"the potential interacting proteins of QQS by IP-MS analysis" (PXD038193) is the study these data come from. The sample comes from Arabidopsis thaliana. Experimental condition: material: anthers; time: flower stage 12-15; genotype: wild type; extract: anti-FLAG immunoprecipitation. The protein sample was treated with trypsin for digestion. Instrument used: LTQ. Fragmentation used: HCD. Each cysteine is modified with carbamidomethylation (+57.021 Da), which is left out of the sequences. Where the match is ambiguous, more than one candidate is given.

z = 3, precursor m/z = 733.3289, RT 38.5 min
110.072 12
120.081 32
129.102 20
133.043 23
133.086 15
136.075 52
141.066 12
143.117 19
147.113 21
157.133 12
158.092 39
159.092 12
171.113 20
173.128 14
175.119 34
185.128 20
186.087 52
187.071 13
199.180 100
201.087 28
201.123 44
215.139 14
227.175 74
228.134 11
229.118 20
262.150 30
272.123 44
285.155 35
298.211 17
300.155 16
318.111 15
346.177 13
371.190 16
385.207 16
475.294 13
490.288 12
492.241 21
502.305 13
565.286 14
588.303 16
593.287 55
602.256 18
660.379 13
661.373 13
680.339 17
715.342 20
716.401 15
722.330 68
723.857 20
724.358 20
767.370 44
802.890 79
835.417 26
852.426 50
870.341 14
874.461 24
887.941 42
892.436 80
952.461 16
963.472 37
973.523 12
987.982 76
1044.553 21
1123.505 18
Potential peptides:
1. NAVDMALADSSCAGLETTESR (prob. 0.99)
Modifications: only the fixed ones
Calculated mass: 2196.9627 Da
Precursor mass error: +1.0 ppm
Matched intensity: 33%
Backbone bonds with an ion: 13 of 20
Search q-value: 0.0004
Matched peaks:
m/z 133.043: immonium C(cam)
m/z 158.092: a(2)
m/z 175.119: y(1)
m/z 186.087: b(2)
m/z 262.150: y(2)
m/z 285.155: b(3)
m/z 300.155: int LAD
m/z 318.111: int DMA
m/z 371.190: int ALAD
m/z 492.241: y(4)
m/z 593.287: y(5)
m/z 602.256: b(6)
m/z 715.342: b(7)
m/z 722.330: y(6)
m/z 835.417: y(7)
m/z 892.436: y(8)
m/z 963.472: y(9)
m/z 1123.505: y(10)